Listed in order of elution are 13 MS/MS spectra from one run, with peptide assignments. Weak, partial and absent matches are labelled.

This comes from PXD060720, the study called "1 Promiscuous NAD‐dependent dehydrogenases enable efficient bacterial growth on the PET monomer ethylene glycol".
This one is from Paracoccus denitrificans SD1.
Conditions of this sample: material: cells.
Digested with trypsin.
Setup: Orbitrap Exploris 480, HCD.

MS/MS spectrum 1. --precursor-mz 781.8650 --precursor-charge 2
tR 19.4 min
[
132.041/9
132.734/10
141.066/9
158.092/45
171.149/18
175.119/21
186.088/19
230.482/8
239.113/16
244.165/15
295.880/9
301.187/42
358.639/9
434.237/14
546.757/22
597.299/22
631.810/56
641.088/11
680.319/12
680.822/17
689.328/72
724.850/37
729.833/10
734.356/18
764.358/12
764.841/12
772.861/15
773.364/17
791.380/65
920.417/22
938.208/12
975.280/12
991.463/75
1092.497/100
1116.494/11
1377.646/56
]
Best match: NAN[+0.9840]GLTAEGHYSTAR, probability 90%
Matched intensity: 76% | Taxon: Paracoccus denitrificans | Residues the ladder does not order: G4-L5, S12-A14
Matched peaks: 158.092 [a2]; 175.119 [y1]; 186.088 [b2]; 434.237 [y4]; 546.757 [y10++]; 597.299 [y5]; 631.810 [y12++]; 680.319 [y13-H2O++]; 680.822 [y13-NH3++]; 689.328 [y13++]; 724.850 [y14++]; 734.356 [y6]; 772.861 [precursor-H2O++]; 773.364 [precursor-NH3++]; 791.380 [y7]; 920.417 [y8]; 991.463 [y9]; 1092.497 [y10]; 1377.646 [y13]

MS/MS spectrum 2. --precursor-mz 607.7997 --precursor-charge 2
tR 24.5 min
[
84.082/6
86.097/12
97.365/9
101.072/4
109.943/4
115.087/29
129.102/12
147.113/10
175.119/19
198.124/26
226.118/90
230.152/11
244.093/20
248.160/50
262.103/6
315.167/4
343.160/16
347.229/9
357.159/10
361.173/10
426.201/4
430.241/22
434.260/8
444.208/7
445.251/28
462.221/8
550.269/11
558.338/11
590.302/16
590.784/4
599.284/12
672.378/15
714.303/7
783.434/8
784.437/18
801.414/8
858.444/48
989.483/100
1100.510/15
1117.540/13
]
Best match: PQMGENIGAAAR, probability 99%
Matched intensity: 61% | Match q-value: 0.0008 | Taxon: Paracoccus denitrificans | Residues the ladder does not order: G8-A11
Matched peaks: 86.097 [Imm-L/I]; 101.072 [Imm-Q]; 175.119 [y1]; 198.124 [a2]; 226.118 [b2]; 244.093 [internal-EN]; 357.159 [b3]; 445.251 [y5]; 550.269 [y11-H2O++]; 558.338 [y6]; 599.284 [precursor-NH3++]; 672.378 [y7]; 801.414 [y8]; 858.444 [y9]; 989.483 [y10]; 1100.510 [y11-NH3]; 1117.540 [y11]

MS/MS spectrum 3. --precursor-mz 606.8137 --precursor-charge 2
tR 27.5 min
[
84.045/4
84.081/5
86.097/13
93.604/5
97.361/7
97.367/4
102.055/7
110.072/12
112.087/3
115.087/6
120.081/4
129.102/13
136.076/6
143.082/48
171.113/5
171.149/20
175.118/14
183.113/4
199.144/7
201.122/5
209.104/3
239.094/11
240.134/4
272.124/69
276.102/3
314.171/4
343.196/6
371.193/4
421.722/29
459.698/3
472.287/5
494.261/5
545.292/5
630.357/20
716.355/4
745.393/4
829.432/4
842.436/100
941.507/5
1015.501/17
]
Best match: AAEVPDSAPISR, probability 99%
Matched intensity: 70% | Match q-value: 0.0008 | Taxon: Paracoccus denitrificans | Residues the ladder does not order: S7-A8, P9-S11
Matched peaks: 84.045 [Imm-E-H2O]; 86.097 [Imm-L/I]; 102.055 [Imm-E]; 112.087 [Imm-R-NH3]; 115.087 [a2]; 143.082 [b2]; 175.118 [y1]; 183.113 [internal-IS-H2O]; 201.122 [internal-IS]; 272.124 [b3]; 343.196 [a4]; 371.193 [b4]; 421.722 [y8++]; 472.287 [y4]; 630.357 [y6]; 745.393 [y7]; 842.436 [y8]; 941.507 [y9]

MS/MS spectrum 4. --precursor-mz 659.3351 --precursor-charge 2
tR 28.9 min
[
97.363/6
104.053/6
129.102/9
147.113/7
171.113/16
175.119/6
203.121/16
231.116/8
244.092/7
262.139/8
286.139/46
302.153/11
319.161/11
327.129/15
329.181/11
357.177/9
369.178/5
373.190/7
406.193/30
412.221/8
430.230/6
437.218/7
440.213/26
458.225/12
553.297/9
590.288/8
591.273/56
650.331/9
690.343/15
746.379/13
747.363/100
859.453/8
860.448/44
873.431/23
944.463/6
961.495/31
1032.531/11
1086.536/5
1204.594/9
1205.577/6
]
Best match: LGDATLGVGQSGN[+0.9840]K, probability 99%
Matched intensity: 74% | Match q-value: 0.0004 | Taxon: Paracoccus denitrificans | Residues the ladder does not order: L1-G2, G9-Q10
Matched peaks: 129.102 [y1-H2O]; 147.113 [y1]; 171.113 [b2]; 244.092 [internal-GDA]; 262.139 [y2]; 286.139 [b3]; 319.161 [y3]; 329.181 [a4]; 357.177 [b4]; 406.193 [y4]; 430.230 [a5]; 440.213 [b5-H2O]; 458.225 [b5]; 553.297 [b6-H2O]; 591.273 [y6]; 650.331 [precursor-H2O++]; 690.343 [y7]; 747.363 [y8]; 860.448 [y9]; 944.463 [y10-NH3]; 961.495 [y10]; 1032.531 [y11]

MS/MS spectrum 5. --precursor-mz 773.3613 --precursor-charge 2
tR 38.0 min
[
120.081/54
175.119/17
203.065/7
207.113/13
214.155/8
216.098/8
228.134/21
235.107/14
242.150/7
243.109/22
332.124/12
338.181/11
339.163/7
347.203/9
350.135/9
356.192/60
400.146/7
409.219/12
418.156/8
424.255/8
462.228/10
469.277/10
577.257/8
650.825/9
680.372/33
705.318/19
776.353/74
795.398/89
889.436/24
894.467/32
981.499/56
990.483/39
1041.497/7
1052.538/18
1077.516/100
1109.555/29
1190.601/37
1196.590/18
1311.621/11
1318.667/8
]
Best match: FSDSGASVN[+0.9840]GTIAYR, probability 99%
Matched intensity: 47% | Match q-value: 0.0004 | Taxon: Paracoccus denitrificans | Residues the ladder does not order: F1-S2, G10-I12
Matched peaks: 120.081 [Imm-F]; 175.119 [y1]; 203.065 [internal-SD]; 207.113 [a2]; 216.098 [internal-SGA]; 235.107 [b2]; 332.124 [b3-H2O]; 338.181 [y2]; 350.135 [b3]; 409.219 [y3]; 680.372 [y6]; 795.398 [y7]; 894.467 [y8]; 981.499 [y9]; 1052.538 [y10]; 1109.555 [y11]; 1196.590 [y12]; 1311.621 [y13]

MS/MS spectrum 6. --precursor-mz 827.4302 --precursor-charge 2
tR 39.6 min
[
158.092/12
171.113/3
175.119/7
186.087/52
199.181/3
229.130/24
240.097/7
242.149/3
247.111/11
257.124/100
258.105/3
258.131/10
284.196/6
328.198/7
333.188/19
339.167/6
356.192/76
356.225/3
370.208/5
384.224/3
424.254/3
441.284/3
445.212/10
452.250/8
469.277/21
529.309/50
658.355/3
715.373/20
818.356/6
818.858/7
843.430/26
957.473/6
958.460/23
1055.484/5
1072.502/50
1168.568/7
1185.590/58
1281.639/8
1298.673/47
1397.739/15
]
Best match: NAAVILNN[+0.9840]QGEPVGTR, probability 90% / NAAVILN[+0.9840]NQGEPVGTR, probability 5%
Same sequence; the site is what is uncertain.
Matched intensity: 90% | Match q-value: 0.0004 | Taxon: Paracoccus denitrificans | Residues the ladder does not order: N1-A2, P12-V13, G14-T15
Matched peaks (best match): 158.092 [a2]; 171.113 [internal-AV]; 175.119 [y1]; 186.087 [b2]; 229.130 [a3]; 240.097 [b3-NH3]; 242.149 [internal-AAV]; 257.124 [b3]; 284.196 [internal-AVI]; 328.198 [a4]; 333.188 [y3]; 339.167 [b4-NH3]; 356.192 [b4]; 441.284 [a5]; 452.250 [b5-NH3]; 469.277 [b5]; 529.309 [y5]; 658.355 [y6]; 715.373 [y7]; 843.430 [y8]; 958.460 [y9]; 1055.484 [y10-NH3]; 1072.502 [y10]; 1168.568 [y11-NH3]; 1185.590 [y11]; 1281.639 [y12-NH3]; 1298.673 [y12]; 1397.739 [y13]

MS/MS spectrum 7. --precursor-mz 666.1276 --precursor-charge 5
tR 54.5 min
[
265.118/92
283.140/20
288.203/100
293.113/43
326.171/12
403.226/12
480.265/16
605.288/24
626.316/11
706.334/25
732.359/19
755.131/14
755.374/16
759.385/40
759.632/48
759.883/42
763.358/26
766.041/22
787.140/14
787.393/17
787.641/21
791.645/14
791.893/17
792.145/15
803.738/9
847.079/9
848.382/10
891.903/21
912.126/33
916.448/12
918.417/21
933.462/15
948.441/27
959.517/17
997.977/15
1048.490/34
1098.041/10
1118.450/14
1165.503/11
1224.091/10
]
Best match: YEN[+0.9840]GKPVEITSLVLSHQHKDESQTSDDIR, probability 90%
Matched intensity: 53% | Taxon: Paracoccus denitrificans | Residues the ladder does not order: Y1-E2, N3-K5, P6-E8, S11-L12, H16-K19, D20-Q23, S25-D26, I28-R29
Matched peaks: 265.118 [a2]; 288.203 [y2]; 293.113 [b2]; 326.171 [internal-PVE]; 403.226 [y3]; 605.288 [y5]; 706.334 [y6]; 732.359 [y19+++]; 766.041 [y20+++]; 803.738 [y21+++]; 848.382 [y14++]; 891.903 [y15++]; 912.126 [y24+++]; 918.417 [b8]; 948.441 [y16++]; 997.977 [y17++]; 1098.041 [y19++]; 1165.503 [y10]

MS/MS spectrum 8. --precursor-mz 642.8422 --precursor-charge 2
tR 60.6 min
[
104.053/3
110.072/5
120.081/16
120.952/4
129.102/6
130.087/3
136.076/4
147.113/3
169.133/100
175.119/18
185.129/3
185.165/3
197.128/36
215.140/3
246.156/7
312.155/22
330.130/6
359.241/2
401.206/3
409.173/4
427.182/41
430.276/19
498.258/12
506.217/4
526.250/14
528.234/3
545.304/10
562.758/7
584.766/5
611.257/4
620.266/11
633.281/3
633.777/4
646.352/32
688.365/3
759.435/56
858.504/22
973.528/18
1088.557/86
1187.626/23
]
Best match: PVDDVLTDAIAR, probability 99%
Matched intensity: 86% | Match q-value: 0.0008 | Taxon: Paracoccus denitrificans | Residues the ladder does not order: none
Matched peaks: 169.133 [a2]; 175.119 [y1]; 185.129 [internal-AI]; 197.128 [b2]; 215.140 [internal-LT]; 246.156 [y2]; 312.155 [b3]; 330.130 [internal-VDD]; 359.241 [y3]; 401.206 [internal-LTDA]; 409.173 [b4-H2O]; 427.182 [b4]; 430.276 [y4]; 498.258 [a5]; 526.250 [b5]; 545.304 [y5]; 646.352 [y6]; 759.435 [y7]; 858.504 [y8]; 973.528 [y9]; 1088.557 [y10]; 1187.626 [y11]

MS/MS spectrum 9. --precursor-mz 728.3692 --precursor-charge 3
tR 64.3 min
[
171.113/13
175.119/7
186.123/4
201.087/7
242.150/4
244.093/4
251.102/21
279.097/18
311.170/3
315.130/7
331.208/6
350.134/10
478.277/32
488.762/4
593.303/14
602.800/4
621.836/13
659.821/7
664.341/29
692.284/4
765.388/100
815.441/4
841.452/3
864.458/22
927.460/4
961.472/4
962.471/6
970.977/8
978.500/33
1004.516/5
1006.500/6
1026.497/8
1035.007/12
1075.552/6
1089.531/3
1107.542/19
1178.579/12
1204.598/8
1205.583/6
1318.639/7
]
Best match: LGASLQRDYAENVTADFGVR isolated at M+1, probability 99%
Matched intensity: 93% | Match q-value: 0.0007 | Taxon: Paracoccus denitrificans | Residues the ladder does not order: L5-D8, G18-V19
Matched peaks: 171.113 [b2]; 175.119 [y1]; 201.087 [internal-AE]; 242.150 [b3]; 244.093 [internal-EN]; 251.102 [internal-DY-CO]; 279.097 [internal-DY]; 311.170 [b4-H2O]; 315.130 [internal-AEN]; 331.208 [y3]; 350.134 [internal-DYA]; 478.277 [y4]; 593.303 [y5]; 602.800 [b11++]; 659.821 [b12++]; 664.341 [y6]; 765.388 [y7]; 841.452 [b8]; 864.458 [y8]; 927.460 [y16++]; 961.472 [y9-NH3]; 962.471 [y17-NH3++]; 970.977 [y17++]; 978.500 [y9]; 1004.516 [b9]; 1006.500 [y18++]; 1026.497 [y19-NH3++]; 1035.007 [y19++]; 1075.552 [b10]; 1089.531 [y10-H2O]; 1107.542 [y10]; 1178.579 [y11]; 1204.598 [b11]; 1318.639 [b12]

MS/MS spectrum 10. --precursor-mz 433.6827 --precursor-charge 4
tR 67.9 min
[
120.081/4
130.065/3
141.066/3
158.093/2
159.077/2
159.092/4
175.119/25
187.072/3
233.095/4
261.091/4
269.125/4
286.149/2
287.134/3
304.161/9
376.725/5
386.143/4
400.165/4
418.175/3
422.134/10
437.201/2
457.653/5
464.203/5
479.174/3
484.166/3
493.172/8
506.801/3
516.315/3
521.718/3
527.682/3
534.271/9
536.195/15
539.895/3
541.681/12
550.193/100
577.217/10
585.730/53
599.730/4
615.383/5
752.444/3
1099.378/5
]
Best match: NPEYWDAANVVMER and a calcium ion in place of two protons (+37.947 Da), position not fixed by the fragments, probability 40% / another sequence or form, probability 60%
Matched peaks: 158.093 [y1-NH3]; 159.092 [Imm-W]; 175.119 [y1]; 286.149 [y2-H2O]; 287.134 [y2-NH3]; 304.161 [y2]; 418.175 [y3-NH3]; 521.718 [y9++]; 534.271 [y4]; 1099.378 [b9]

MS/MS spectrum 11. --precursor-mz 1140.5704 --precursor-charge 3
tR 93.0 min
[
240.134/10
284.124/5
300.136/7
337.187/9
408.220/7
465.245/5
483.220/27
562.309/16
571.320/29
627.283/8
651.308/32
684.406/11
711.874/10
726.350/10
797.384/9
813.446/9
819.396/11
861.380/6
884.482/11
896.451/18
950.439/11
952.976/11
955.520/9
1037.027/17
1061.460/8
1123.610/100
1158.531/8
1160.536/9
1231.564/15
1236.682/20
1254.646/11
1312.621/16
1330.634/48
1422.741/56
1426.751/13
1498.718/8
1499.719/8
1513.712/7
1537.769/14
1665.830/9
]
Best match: FGTEPPTMAEVAVP[+15.9949]APAAGADPAMPAAAELPAIDR isolated at M+1, probability 55% / FGTEPPTMAEVAVPAP[+15.9949]AAGADPAMPAAAELPAIDR isolated at M+1, probability 30%
Same sequence; the site is what is uncertain.
Taxon: Paracoccus denitrificans
Matched peaks (best match): 240.134 [internal-APA]; 284.124 [internal-ADP]; 300.136 [internal-PAM]; 483.220 [internal-PAAGAD]; 562.309 [y11++]; 571.320 [y5]; 627.283 [internal-PPTMAE]; 684.406 [y6]; 711.874 [y14++]; 813.446 [y7]; 861.380 [b8]; 884.482 [y8]; 952.976 [y20++]; 955.520 [y9]; 1061.460 [b10]; 1123.610 [y11]; 1160.536 [b11]; 1231.564 [b12]; 1254.646 [y12]; 1312.621 [b13-H2O]; 1330.634 [b13]; 1422.741 [y14]; 1537.769 [y15]; 1665.830 [y17]

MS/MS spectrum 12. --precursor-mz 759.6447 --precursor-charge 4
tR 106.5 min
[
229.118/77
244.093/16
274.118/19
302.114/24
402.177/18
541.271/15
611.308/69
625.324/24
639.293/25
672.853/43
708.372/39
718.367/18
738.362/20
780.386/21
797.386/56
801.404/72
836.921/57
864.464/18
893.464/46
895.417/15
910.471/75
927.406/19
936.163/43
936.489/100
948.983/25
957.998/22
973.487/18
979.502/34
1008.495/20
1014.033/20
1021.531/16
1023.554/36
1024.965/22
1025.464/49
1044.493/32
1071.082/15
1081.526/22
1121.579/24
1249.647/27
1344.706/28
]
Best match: VETDLAEHIIQLAGEAPSHIIWPAMHR isolated at M+1, probability 99%
Matched intensity: 56% | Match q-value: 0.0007 | Taxon: Paracoccus denitrificans | Residues the ladder does not order: V1-E2, T3-H8, G14-E15, P17-H19, P23-R27
Matched peaks: 229.118 [b2]; 611.308 [y5]; 625.324 [b11++]; 672.853 [y11++]; 708.372 [y12++]; 797.386 [y6]; 801.404 [y14++]; 836.921 [y15++]; 893.464 [y16++]; 895.417 [b8]; 910.471 [y7]; 948.983 [y17-NH3++]; 1008.495 [b9]; 1014.033 [y18++]; 1023.554 [y8]; 1121.579 [b10]; 1249.647 [b11]; 1344.706 [y11]

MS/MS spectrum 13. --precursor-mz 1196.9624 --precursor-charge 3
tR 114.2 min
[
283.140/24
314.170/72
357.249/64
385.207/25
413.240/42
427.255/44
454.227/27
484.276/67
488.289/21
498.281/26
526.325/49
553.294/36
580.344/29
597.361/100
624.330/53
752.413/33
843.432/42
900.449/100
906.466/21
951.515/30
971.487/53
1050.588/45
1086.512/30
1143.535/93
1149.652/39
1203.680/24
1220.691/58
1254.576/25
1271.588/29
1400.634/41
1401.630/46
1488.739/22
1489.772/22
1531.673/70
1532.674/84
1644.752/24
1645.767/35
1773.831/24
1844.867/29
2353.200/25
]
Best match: LAEIVAPEGAVVAP[+15.9949]NALLAQIMEQGDAGPEEMLPK isolated at M+1, probability 90%
Matched intensity: 75% | Taxon: Paracoccus denitrificans | Residues the ladder does not order: L1-E3, P7-A10, P14-Q20, P29-E31, L33-K35
Matched peaks: 314.170 [b3]; 357.249 [y3]; 413.240 [internal-AEIV]; 427.255 [b4]; 454.227 [internal-PEGAV]; 488.289 [y4]; 526.325 [b5]; 553.294 [internal-PEGAVV]; 597.361 [b6]; 843.432 [y7]; 900.449 [y8]; 951.515 [b10]; 971.487 [y9]; 1050.588 [b11]; 1086.512 [y10]; 1143.535 [y11]; 1149.652 [b12]; 1220.691 [b13]; 1254.576 [y12-NH3]; 1271.588 [y12]; 1400.634 [y13]; 1401.630 [y13 13C]; 1531.673 [y14]; 1532.674 [y14 13C]; 1644.752 [y15]; 1645.767 [y15 13C]